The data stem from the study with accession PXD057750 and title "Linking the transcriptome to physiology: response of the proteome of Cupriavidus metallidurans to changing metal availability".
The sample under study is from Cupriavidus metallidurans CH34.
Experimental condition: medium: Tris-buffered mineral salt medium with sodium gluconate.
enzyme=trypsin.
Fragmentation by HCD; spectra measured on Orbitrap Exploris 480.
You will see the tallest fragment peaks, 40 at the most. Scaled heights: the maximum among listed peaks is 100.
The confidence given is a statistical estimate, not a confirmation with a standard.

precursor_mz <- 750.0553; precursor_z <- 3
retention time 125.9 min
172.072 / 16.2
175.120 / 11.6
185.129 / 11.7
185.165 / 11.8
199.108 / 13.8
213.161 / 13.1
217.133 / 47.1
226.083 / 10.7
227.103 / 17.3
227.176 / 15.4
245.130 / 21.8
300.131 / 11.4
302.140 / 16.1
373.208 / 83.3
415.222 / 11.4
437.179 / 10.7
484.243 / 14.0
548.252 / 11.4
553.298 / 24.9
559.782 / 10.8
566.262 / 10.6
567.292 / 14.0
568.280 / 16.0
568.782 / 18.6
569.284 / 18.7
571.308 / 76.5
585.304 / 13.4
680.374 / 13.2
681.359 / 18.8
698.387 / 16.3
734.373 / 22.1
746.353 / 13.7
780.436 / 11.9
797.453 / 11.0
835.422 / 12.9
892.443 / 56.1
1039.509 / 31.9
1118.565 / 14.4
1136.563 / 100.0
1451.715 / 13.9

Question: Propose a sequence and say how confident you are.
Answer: GNQTALLVSDLPFGTYPTPEK
Match confidence: 99%

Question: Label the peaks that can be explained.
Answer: 172.072 b2 | 185.129 internal-AL | 185.165 internal-LV-28 | 199.108 internal-PT | 213.161 internal-LV | 217.133 internal-PF-28 | 227.103 internal-PE | 227.176 internal-LL | 245.130 internal-PF | 300.131 b3 | 373.208 y3 | 415.222 internal-LVSD | 553.298 y5-18 | 559.782 y10-18^2 | 566.262 internal-PFGTY | 567.292 b6-18 | 568.280 b6-17 | 568.782 y10^2 | 569.284 y10^2 isotope | 571.308 y5 | 585.304 b6 | 680.374 b7-18 | 681.359 b7-17 | 698.387 b7 | 734.373 y6 | 797.453 b8 | 835.422 y7 | 892.443 y8 | 1039.509 y9 | 1118.565 y10-18 | 1136.563 y10 | 1451.715 y13

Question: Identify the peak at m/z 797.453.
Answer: At m/z 797.453: b8, corresponding to the first 8 residues (GNQTALLV), charge 1+.

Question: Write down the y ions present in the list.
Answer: y3, y5, y6, y7, y8, y9, y10 and y13.